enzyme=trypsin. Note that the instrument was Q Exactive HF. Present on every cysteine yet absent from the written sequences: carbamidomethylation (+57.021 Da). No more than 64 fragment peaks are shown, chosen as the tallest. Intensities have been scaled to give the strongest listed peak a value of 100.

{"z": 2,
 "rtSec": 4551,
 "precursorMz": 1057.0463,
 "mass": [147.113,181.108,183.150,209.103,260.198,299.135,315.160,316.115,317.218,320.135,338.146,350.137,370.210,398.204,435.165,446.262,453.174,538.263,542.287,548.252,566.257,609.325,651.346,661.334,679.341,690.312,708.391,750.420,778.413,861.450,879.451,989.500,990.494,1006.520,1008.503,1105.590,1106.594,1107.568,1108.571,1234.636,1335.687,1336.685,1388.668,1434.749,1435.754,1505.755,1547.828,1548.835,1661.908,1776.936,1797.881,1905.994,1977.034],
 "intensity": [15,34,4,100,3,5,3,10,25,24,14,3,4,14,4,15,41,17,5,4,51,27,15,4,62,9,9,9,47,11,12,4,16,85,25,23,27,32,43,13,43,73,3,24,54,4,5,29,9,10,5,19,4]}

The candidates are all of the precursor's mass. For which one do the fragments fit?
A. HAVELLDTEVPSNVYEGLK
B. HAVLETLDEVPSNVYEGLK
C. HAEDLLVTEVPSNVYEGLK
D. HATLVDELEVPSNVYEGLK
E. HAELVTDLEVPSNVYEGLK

Option C. Count the b and y ions that match: 15 for A, 14 for B, 21 for C, 13 for D and 15 for E.

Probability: 0.99
Assignments: 147.113 [y1] | 181.108 [a2] | 209.103 [b2] | 260.198 [y2] | 299.135 [int(PSN)] | 316.115 [int(AED)] | 317.218 [y3] | 320.135 [b3-H2O] | 338.146 [b3] | 350.137 [int(YEG)] | 398.204 [int(VPSN)] | 435.165 [b4-H2O] | 446.262 [y4] | 453.174 [b4] | 538.263 [a5] | 548.252 [b5-H2O] | 566.257 [b5] | 609.325 [y5] | 651.346 [a6] | 661.334 [b6-H2O] | 679.341 [b6] | 690.312 [int(PSNVYE)] | 708.391 [y6] | 750.420 [a7] | 778.413 [b7] | 861.450 [b8-H2O] | 879.451 [b8] | 989.500 [y9-NH3] | 990.494 [b9-H2O] | 1006.520 [y9] | 1008.503 [b9] | 1105.590 [y10] | 1106.594 [y10 13C] | 1107.568 [b10] | 1108.571 [b10 13C] | 1234.636 [y11] | 1335.687 [y12] | 1388.668 [b13-NH3] | 1434.749 [y13] | 1547.828 [y14]